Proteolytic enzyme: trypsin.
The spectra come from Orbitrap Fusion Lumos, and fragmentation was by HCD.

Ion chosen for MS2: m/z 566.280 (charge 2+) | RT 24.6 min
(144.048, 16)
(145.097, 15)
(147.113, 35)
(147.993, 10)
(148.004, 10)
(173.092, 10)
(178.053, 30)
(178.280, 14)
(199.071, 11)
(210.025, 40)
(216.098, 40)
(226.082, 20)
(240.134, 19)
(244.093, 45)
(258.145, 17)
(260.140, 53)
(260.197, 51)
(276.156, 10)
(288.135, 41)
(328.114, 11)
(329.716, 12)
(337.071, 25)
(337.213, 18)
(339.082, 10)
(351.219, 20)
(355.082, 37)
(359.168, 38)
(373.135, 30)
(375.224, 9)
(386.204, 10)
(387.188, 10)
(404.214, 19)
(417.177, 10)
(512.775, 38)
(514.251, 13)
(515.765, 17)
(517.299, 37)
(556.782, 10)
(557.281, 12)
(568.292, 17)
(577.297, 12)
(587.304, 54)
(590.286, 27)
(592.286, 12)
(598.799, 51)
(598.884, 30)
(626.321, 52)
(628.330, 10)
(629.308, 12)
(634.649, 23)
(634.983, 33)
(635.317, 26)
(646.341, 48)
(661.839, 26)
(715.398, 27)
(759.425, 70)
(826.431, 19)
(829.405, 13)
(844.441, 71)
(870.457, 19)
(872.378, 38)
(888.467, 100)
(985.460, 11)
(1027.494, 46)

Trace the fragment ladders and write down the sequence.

A neutral mass of 1130.545 Da follows from the precursor at m/z 566.280 with charge 2+.

y-ion series, C-terminus onward, starting at 19.018 (water plus a proton):
y1 147.113: +128.095 = K
y2 276.156: +129.043 = E
y3 404.214: +128.058 = Q
y4 517.299: +113.085 = L/I
y5 646.341: +129.042 = E
y6 759.425: +113.084 = L/I
y7 888.467: +129.042 = E
Last y -> MH+ (whole peptide): 243.09 = tentatively D + Q, or E + N, or G + W, order unknown

For the b series, read from the N-terminus and start from a proton (1.007):
b2 244.093: +243.086 = tentatively D + Q, or E + N, or G + W, order unknown
b3 373.135: +129.042 = E

These singly charged ions give only part of the sequence: [243.086 Da]ELELQEK. Mass does not tell L from I, so L stands for either.

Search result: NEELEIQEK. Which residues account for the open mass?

243.086: NE, 243.086 by calculation
Total: 1130.546 Da calculated, 1130.545 Da from the precursor.

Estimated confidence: near certain, 99%
Assigned peaks: {"147.113": "y1", "276.156": "y2", "404.214": "y3", "517.299": "y4", "646.341": "y5", "759.425": "y6", "888.467": "y7", "244.093": "b2", "373.135": "b3", "258.145": "y2-H2O", "386.204": "y3-H2O", "387.188": "y3-NH3", "628.330": "y5-H2O", "629.308": "y5-NH3", "870.457": "y7-H2O", "226.082": "b2-H2O", "216.098": "a2"}